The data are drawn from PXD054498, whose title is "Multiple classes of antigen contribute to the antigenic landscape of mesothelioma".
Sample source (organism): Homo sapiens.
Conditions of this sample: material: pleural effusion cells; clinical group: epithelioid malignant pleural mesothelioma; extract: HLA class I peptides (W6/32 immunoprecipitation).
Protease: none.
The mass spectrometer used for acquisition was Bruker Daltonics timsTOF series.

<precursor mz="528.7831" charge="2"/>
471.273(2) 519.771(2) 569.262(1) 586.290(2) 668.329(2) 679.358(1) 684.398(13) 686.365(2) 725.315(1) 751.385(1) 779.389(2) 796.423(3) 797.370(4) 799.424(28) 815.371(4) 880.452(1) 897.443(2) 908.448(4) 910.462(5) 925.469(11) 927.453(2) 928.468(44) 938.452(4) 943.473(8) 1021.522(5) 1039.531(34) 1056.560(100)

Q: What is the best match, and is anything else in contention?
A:
1) KEDGRPLEL [near certain]

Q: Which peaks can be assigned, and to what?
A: [(471.273, "y4"), (684.398, "y6"), (799.424, "y7"), (928.468, "y8"), (586.290, "b5"), (796.423, "b7"), (925.469, "b8"), (910.462, "y8-H2O"), (569.262, "b5-NH3"), (779.389, "b7-NH3"), (908.448, "b8-NH3"), (1056.560, "prec")]

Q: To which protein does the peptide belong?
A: Macrophage colony-stimulating factor 1 receptor (CSF1R, P07333), residues 744 to 752.

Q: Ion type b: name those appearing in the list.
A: b5, b7 and b8.

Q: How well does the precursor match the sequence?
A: The deviation from the calculated m/z of 528.7878 is -9.0 ppm.